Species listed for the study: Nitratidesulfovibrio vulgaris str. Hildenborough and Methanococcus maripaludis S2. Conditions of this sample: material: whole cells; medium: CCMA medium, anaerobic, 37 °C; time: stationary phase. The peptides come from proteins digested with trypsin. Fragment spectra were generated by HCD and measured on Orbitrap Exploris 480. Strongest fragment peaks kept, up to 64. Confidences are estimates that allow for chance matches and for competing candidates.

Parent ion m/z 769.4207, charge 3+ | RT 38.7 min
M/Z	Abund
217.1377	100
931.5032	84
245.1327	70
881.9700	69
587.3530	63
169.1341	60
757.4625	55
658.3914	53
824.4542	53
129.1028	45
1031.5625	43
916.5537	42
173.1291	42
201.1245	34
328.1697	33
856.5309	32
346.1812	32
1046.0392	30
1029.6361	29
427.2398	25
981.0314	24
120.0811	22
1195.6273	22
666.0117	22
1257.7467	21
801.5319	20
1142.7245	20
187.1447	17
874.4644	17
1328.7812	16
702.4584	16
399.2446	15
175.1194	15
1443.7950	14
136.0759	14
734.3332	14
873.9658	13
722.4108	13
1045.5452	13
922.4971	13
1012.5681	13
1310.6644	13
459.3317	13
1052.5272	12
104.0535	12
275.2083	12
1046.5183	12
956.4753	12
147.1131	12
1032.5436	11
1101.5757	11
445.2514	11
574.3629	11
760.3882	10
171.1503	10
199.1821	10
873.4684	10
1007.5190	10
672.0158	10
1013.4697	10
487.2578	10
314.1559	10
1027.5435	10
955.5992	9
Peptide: LMTVVDGFDADLIDVKDLAKK [high]
Error: +7.1 ppm; Bond coverage: 17 of 20; Source protein: Protein translation factor SUI1 homolog (MMP1406, Q6LXE5); Location: 39-59; Taxon: Methanococcus maripaludis; Neutral mass: 2305.240 Da; Order taken from the database: L1-M2, G7-F8, L18-A19
Peak labels: 104.0535 imm M, 120.0811 imm F, 129.1028 y1-H2O, 147.1131 y1, 173.1291 int. TV-CO, 201.1245 int. TV, 217.1377 a2, 245.1327 b2, 275.2083 y2, 328.1697 b3-H2O, 346.1812 b3, 427.2398 b4-H2O, 445.2514 b4, 459.3317 y4, 574.3629 y5, 702.4584 y6, 722.4108 y13++, 801.5319 y7, 824.4542 y15++, 873.4684 y16-NH3++, 873.9658 y16-NH3++ isotope, 874.4644 y16-NH3++ 2nd isotope, 881.9700 y16++, 916.5537 y8, 922.4971 y17-H2O++, 931.5032 y17++, 981.0314 y18++, 1007.5190 b19-H2O++, 1029.6361 y9, 1031.5625 y19++, 1142.7245 y10, 1257.7467 y11, 1328.7812 y12, 1443.7950 y13